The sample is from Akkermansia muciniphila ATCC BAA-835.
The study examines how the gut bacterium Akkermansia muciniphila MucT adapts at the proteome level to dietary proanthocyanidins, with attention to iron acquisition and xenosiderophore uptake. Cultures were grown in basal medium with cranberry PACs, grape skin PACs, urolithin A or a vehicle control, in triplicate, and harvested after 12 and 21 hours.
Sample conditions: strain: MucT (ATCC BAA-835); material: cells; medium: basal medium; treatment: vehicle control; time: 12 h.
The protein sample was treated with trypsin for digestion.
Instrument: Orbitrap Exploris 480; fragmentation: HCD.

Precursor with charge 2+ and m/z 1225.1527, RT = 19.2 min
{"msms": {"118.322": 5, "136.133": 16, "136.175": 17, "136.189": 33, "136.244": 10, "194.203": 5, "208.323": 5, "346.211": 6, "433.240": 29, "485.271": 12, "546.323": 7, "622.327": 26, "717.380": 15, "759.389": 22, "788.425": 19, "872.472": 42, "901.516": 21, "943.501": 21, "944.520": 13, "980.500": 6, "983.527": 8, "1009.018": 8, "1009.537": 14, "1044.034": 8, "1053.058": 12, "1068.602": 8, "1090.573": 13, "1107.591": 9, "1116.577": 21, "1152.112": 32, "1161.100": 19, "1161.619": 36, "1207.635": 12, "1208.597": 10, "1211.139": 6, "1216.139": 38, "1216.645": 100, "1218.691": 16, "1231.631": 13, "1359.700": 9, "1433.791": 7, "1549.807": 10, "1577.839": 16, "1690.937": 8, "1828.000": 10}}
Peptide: KGEGIHHIAFKTNDIAGNISQAK
Assignment confidence: 0.99
Mods: none | Monoisotopic mass: 2448.2874 Da | Backbone bonds with an ion: 17 of 22 | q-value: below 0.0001 | Taxon: Akkermansia muciniphila
Annotated peaks: y3 +QAK at 346.211, y4 +S at 433.240, y5 +I at 546.323, y7 +GN at 717.380, y8 +A at 788.425, y9 +I at 901.516, y12 +TND at 1231.631, y13 +K at 1359.700, y15 +AF at 1577.839, y16 +I at 1690.937, y17 +H at 1828.000, y22^2 at 1161.100, b5 at 485.271, b6 +H at 622.327, b7 +H at 759.389, b8 +I at 872.472, b9 +A at 943.501, b10 +F at 1090.573, b11 +K at 1218.691, b13 +TN at 1433.791, b19^2 at 1009.018, b21^2 +SQ at 1116.577, b22^2 +A at 1152.112, b20-NH3^2 at 1044.034, b21-H2O^2 at 1107.591, precursor-H2O^2 at 1216.139, precursor-NH3^2 at 1216.645